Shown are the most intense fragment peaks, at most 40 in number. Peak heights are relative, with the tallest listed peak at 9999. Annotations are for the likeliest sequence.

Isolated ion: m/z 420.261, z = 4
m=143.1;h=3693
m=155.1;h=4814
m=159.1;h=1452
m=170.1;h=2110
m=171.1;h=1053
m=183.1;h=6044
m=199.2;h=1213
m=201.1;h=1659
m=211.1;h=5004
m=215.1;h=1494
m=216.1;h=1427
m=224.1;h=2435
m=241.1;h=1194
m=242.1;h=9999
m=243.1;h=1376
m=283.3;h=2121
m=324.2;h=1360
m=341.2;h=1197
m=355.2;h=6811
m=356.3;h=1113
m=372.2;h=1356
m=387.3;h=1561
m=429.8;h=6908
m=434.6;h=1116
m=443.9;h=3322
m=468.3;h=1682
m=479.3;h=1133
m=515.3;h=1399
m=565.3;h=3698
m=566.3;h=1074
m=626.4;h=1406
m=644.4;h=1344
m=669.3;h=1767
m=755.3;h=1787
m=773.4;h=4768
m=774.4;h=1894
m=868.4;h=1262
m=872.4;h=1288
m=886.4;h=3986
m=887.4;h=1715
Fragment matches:
155.1 → y1 +K[Label:13C(6)15N(2)]
242.1 → y2 +S
355.2 → y3 +I
468.3 → y4 +I
565.3 → y5 +P
283.3 → y5^2+
515.3 → b4
644.4 → b5 +E
773.4 → b6 +E
387.3 → b6^2+
886.4 → b7 +I
443.9 → b7^2+
372.2 → b9^3+ +VQ
224.1 → y2-H2O
626.4 → b5-H2O
755.3 → b6-H2O
356.3 → y3 13C
566.3 → y5 13C
774.4 → b6 13C
887.4 → b7 13C
Proposed peptides:
- K[Label:13C(6)15N(2)]K[Label:13C(6)15N(2)]ELEEIVQPIISK[Label:13C(6)15N(2)] (0.99)
Calculated mass: 1677.0139 Da; Species: Homo sapiens

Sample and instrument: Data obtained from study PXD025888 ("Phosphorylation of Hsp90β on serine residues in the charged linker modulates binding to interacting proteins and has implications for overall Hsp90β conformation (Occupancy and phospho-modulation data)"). The sample derives from Homo sapiens. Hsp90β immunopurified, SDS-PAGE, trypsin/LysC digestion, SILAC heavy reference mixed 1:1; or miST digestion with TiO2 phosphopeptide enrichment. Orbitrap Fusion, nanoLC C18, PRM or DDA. Analysis was carried out on Orbitrap Fusion. The fragment scans are low resolution (about ±0.5 m/z).